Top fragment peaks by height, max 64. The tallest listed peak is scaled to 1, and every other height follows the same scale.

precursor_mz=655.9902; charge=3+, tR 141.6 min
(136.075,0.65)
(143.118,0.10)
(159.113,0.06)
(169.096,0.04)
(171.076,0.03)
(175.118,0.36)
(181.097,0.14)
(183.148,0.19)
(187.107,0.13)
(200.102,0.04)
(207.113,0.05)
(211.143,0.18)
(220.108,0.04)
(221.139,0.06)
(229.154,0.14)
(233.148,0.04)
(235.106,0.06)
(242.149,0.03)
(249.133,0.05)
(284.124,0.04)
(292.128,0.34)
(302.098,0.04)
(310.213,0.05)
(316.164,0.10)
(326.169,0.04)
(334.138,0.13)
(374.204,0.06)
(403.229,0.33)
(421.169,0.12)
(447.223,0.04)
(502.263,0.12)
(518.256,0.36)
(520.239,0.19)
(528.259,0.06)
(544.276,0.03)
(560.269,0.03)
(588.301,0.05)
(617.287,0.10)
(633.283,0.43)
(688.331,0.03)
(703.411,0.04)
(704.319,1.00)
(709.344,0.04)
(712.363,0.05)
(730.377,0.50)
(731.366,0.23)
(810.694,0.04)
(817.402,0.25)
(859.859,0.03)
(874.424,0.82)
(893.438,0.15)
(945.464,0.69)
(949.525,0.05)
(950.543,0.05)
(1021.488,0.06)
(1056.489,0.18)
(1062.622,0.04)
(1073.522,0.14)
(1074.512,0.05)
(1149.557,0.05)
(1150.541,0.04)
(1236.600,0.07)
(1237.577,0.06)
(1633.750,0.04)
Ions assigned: [(175.118, "y1"), (403.229, "y3"), (518.256, "y4"), (633.283, "y5"), (704.319, "y6"), (817.402, "y7"), (874.424, "y8"), (945.464, "y9"), (1073.522, "y10"), (187.107, "b2"), (520.239, "b5"), (617.287, "b6"), (730.377, "b7"), (893.438, "b8"), (1021.488, "b9"), (1149.557, "b11"), (1056.489, "y10-NH3"), (528.259, "y10-H2O++"), (169.096, "b2-H2O"), (316.164, "b3-H2O"), (712.363, "b7-H2O"), (159.113, "a2"), (183.148, "PI-CO internal"), (200.102, "QA internal"), (207.113, "SF-CO internal"), (211.143, "PI internal"), (235.106, "SF internal"), (242.149, "AGL internal"), (284.124, "ADP internal"), (292.128, "YQ internal"), (302.098, "ADD internal"), (326.169, "DPI internal"), (334.138, "FAD internal"), (374.204, "PIY internal"), (421.169, "SFAD internal"), (502.263, "PIYQ internal"), (136.075, "Imm-Y")]
Best match: VSFADPIYQAGLADDIDR (confidence 99%)
Mods: none
Molecular formula: C87H132N22O30
Mass error: +0.4 ppm
Matched intensity: 84%
Neutral mass: 1964.949 Da

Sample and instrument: Sample source (organism): Homo sapiens. Experimental condition: strain: K562; treatment: none (nuclear proteome); extract: nuclear extract, FASP digest; method: label-free, SAX fractionation; fraction: SAX pH 3. The protease used was trypsin. Fragmentation mode: HCD.